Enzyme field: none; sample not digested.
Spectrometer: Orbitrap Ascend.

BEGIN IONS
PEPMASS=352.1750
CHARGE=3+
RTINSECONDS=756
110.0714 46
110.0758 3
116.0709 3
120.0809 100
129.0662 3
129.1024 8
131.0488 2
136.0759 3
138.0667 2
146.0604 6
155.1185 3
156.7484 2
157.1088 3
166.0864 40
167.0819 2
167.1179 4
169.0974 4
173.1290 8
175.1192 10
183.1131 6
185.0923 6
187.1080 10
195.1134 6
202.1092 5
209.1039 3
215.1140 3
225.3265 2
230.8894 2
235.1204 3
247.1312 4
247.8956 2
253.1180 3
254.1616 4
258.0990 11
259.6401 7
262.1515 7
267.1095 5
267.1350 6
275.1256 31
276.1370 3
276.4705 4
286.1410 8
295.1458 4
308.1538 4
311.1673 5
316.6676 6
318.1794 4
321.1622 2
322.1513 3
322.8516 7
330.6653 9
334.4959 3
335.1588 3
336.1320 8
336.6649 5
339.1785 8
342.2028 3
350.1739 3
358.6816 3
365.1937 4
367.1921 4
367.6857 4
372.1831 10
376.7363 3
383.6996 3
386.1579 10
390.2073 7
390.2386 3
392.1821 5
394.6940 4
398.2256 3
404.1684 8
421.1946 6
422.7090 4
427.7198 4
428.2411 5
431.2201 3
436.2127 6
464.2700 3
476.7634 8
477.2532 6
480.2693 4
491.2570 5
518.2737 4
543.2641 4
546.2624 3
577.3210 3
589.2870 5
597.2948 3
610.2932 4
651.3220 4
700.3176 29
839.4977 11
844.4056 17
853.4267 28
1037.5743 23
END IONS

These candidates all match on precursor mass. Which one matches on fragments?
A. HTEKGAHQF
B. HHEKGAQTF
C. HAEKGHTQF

Option: B; peptide: HHEKGAQTF.

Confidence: 99%
Annotated peaks:
166.0864,y1
267.1350,y2
275.1256,b2
138.0667,b2^2
404.1684,b3
589.2870,b5
295.1458,b5^2
330.6653,b6^2
394.6940,b7^2
386.1579,b3-H2O
286.1410,b5-H2O^2
322.1513,b6-NH3^2
436.2127,b8-H2O^2
247.1312,a2
110.0714,immonium H
120.0809,immonium F